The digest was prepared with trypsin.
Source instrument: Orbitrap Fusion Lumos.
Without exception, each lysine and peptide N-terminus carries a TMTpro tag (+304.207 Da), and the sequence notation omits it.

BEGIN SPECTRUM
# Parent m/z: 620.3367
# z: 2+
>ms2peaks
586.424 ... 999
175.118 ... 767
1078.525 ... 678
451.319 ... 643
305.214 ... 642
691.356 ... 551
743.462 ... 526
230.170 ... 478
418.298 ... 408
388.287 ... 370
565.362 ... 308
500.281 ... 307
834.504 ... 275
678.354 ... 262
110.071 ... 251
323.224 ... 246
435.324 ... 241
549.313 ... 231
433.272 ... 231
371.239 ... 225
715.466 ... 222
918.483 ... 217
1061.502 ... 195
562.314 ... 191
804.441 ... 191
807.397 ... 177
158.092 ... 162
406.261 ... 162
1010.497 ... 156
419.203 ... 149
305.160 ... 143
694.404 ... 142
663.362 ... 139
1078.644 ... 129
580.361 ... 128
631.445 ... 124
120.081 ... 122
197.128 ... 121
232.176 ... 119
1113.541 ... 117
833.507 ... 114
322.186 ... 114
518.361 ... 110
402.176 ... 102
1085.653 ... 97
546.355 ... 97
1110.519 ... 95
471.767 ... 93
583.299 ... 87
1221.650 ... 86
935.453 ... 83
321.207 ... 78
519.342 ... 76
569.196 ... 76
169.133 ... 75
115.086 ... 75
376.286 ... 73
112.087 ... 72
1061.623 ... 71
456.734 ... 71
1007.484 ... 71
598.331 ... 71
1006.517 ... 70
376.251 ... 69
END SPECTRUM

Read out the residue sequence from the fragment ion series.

The neutral mass is 1238.659 Da for the 2+ precursor at m/z 620.3367.

y ions, from the C-terminus, starting at water plus a proton (19.018):
y1 175.118: +156.100 = R
y2 322.186: +147.068 = F
y4 549.313: +227.127 = a mass that would fit A + R, or L/I + N, or Q + V
y5 678.354: +129.041 = E
y6 807.397: +129.043 = E
Going from the last y ion to the whole peptide (MH+): 432.27 = Q with the terminal +304.21

The b-ion series, read from the N-terminus, with a start of 1.007 (one proton):
b1 433.272: +432.265 = Q with the terminal +304.21
b2 562.314: +129.042 = E
b3 691.356: +129.042 = E
b4 804.441: +113.085 = L/I
b5 918.483: +114.042 = N
From the last b ion up to MH+ less water: 303.17 = a mass that would fit F + R

The matched peptide reads QEEINFR and has a calculated mass of 1238.658 Da. Caveat: nothing in these steps tells L from I.

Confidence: 99%
Peaks accounted for: 175.118 (y1), 322.186 (y2), 549.313 (y4), 678.354 (y5), 807.397 (y6), 433.272 (b1), 562.314 (b2), 691.356 (b3), 804.441 (b4), 918.483 (b5), 158.092 (y1-NH3), 305.160 (y2-NH3), 419.203 (y3-NH3), 663.362 (a3), 112.087 (Imm-R-NH3), 120.081 (Imm-F), 305.214 (whole tag)